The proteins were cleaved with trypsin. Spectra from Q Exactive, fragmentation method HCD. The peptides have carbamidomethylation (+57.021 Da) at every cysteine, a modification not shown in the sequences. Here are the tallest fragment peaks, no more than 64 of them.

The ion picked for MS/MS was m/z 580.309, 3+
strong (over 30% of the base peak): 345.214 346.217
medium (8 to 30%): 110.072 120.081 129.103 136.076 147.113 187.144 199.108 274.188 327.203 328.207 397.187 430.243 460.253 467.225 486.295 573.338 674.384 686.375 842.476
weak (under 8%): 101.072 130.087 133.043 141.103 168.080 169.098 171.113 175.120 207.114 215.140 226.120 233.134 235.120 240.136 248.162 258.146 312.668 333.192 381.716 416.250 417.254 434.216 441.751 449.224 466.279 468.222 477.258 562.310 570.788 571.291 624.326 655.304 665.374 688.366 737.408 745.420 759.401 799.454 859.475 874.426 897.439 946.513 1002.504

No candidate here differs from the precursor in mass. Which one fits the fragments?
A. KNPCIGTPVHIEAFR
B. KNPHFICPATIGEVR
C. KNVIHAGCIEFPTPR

Candidate B: KNPHFICPATIGEVR.

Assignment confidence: high
Labelled peaks:
- 175.120: y1
- 274.188: y2
- 460.253: y4
- 573.338: y5
- 674.384: y6
- 745.420: y7
- 842.476: y8
- 1002.504: y9
- 477.258: b4
- 624.326: b5
- 312.668: b5++
- 737.408: b6
- 897.439: b7
- 449.224: b7++
- 226.120: b2-NH3
- 655.304: internal PHFIC
- 110.072: H immonium
- 120.081: F immonium
- 133.043: C(cam) immonium